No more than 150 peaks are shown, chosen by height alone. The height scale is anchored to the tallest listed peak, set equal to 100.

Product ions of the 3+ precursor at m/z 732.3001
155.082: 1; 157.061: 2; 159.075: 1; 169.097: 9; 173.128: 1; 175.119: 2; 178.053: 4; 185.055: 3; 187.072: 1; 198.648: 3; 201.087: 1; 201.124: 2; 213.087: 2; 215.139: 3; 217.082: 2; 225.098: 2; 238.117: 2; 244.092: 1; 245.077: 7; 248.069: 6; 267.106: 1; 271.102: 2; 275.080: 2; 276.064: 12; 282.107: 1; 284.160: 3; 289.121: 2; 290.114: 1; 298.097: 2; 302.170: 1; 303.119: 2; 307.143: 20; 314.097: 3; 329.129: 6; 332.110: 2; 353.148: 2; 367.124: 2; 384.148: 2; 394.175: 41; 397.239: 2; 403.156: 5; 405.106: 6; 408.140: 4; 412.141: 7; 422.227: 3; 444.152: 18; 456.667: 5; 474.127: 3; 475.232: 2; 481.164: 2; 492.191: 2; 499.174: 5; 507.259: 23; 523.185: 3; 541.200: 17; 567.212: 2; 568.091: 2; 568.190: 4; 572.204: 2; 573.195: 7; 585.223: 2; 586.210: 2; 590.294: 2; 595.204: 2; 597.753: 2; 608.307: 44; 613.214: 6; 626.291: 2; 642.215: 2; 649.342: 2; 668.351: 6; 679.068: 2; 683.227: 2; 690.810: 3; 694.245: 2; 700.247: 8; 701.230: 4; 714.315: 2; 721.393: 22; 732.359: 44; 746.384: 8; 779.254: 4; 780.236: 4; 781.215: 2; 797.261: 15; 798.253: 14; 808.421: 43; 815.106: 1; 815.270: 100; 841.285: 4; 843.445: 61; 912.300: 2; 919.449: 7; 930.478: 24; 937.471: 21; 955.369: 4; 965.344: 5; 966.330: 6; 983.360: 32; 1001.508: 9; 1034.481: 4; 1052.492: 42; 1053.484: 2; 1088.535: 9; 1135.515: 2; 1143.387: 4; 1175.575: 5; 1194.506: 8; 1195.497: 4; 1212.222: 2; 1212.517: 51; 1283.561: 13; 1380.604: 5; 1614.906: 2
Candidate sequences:
  NC(cam)HSNSDPAC(cam)DESLTLSC(cam)K (prob. 99%)
Chemical formula: C84H135N27O36S3 | Mass error: +2.7 ppm | Intensity explained: 70% | Backbone bonds with an ion: 16 of 18 | Species: Sordaria macrospora | Residues the ladder does not order: N1-C2, C18-K19
Explained peaks: 169.097 = int PA; 173.128 = int SL-CO; 201.124 = int SL; 213.087 = int DP; 215.139 = int LT; 217.082 = int ES; 225.098 = int HS; 245.077 = int DE; 248.069 = int SC(cam); 275.080 = b2; 276.064 = int C(cam)D; 284.160 = int SLT-H2O; 290.114 = y2-NH3; 298.097 = int C(cam)H; 302.170 = int SLT; 307.143 = y2; 314.097 = int DES-H2O; 329.129 = int PAC(cam); 332.110 = int DES; 384.148 = a3; 394.175 = y3; 405.106 = int C(cam)DE; 408.140 = b7++; 412.141 = b3; 444.152 = int DPAC(cam); 456.667 = b8++; 481.164 = b4-H2O; 492.191 = b9++; 499.174 = b4; 507.259 = y4; 572.204 = b10++; 573.195 = int PAC(cam)DE; 585.223 = a5; 590.294 = y5-H2O; 595.204 = b5-H2O; 597.753 = y10-H2O++; 608.307 = y5; 613.214 = b5; 683.227 = b6-NH3; 690.810 = y12++; 694.245 = b12++; 700.247 = b6; 721.393 = y6; 797.261 = b7-H2O; 798.253 = b7-NH3; 808.421 = y7; 815.270 = b7; 919.449 = y8-H2O; 937.471 = y8; 955.369 = a9; 965.344 = b9-H2O; 966.330 = b9-NH3; 983.360 = b9; 1034.481 = y9-H2O; 1052.492 = y9; 1143.387 = b10; 1194.506 = y10-H2O; 1212.517 = y10; 1283.561 = y11; 1380.604 = y12
Likely interfering peptide: SNSSSASPPGAGAFAR (2+, m/z 732.35): 175.119 = y1; 649.342 = y7; 843.445 = y9; 930.478 = y10; 1175.575 = y13

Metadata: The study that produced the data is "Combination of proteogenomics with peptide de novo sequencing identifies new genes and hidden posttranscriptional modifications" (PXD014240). organism=Sordaria macrospora. Sample conditions: strain: R19027 (wild type); genotype: wild type; genome: PRJNA391581; material: mycelium; time: 7 days; medium: BMM liquid medium; method: trypsin digestion, pH 8. Protein digestion was performed with trypsin.